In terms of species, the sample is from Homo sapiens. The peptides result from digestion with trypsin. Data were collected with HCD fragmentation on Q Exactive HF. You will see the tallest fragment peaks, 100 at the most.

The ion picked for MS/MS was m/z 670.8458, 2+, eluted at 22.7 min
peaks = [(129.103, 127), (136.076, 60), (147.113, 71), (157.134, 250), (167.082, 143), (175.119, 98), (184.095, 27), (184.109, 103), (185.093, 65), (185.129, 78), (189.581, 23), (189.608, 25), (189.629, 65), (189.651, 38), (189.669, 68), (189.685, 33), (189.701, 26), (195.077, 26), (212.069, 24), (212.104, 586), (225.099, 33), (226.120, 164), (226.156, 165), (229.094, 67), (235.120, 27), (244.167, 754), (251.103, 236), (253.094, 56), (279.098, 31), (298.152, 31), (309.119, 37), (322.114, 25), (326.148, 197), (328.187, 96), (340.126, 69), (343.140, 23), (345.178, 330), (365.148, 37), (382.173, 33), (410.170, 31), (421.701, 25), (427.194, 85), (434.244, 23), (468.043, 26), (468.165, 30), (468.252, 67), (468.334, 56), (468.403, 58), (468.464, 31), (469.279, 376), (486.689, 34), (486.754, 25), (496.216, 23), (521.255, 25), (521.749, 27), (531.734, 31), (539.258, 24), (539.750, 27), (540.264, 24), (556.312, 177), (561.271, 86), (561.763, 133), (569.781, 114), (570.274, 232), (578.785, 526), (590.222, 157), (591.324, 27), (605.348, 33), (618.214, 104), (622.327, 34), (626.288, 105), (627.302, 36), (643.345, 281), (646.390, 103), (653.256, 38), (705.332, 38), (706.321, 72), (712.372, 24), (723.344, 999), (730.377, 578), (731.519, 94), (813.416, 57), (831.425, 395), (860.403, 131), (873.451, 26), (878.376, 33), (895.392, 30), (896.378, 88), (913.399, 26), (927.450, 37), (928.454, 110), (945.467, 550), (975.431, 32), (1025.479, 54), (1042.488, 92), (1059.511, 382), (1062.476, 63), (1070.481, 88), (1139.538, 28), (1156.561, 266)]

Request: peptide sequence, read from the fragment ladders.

Since the precursor at m/z 670.8458 has charge 2+, its neutral mass is 1339.677 Da.

Series: y; read from: C-terminus; start: water plus a proton (19.018):
y1 147.113: +128.095 = K
y2 244.167: +97.054 = P
y4 469.279: +225.112 = possibly P + Q
y5 556.312: +87.033 = S
y6 643.345: +87.033 = S
y7 730.377: +87.032 = S
y8 831.425: +101.048 = T
y9 945.467: +114.042 = N
y10 1059.511: +114.044 = N
y11 1156.561: +97.050 = P
Whole peptide (MH+) minus the last y ion: 184.12 = possibly A + L/I

These singly charged ions give only part of the sequence: [184.12 Da]PNNTSSS[225.112 Da]PK.

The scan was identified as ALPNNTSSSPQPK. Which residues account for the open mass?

184.12 Da is AL, whose residues add up to 184.121.
225.112 Da is PQ, whose residues add up to 225.111.
The whole peptide comes to 1339.673 Da, against 1339.677 measured.

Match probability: 0.99
Fragment matches: 147.113 (y1) | 244.167 (y2) | 469.279 (y4) | 556.312 (y5) | 643.345 (y6) | 730.377 (y7) | 831.425 (y8) | 945.467 (y9) | 1059.511 (y10) | 1156.561 (y11) | 578.785 (y11²⁺) | 185.129 (b2) | 129.103 (y1-H2O) | 226.156 (y2-H2O) | 712.372 (y7-H2O) | 813.416 (y8-H2O) | 927.450 (y9-H2O) | 1042.488 (y10-NH3) | 521.255 (y10-H2O²⁺) | 521.749 (y10-NH3²⁺) | 1139.538 (y11-NH3) | 569.781 (y11-H2O²⁺) | 570.274 (y11-NH3²⁺) | 157.134 (a2) | 167.082 (internal SP-H2O) | 184.109 (internal PN-CO) | 185.093 (internal SP) | 212.104 (internal PN) | 226.120 (internal PQ) | 229.094 (internal NN) | 326.148 (internal PNN) | 427.194 (internal PNNT)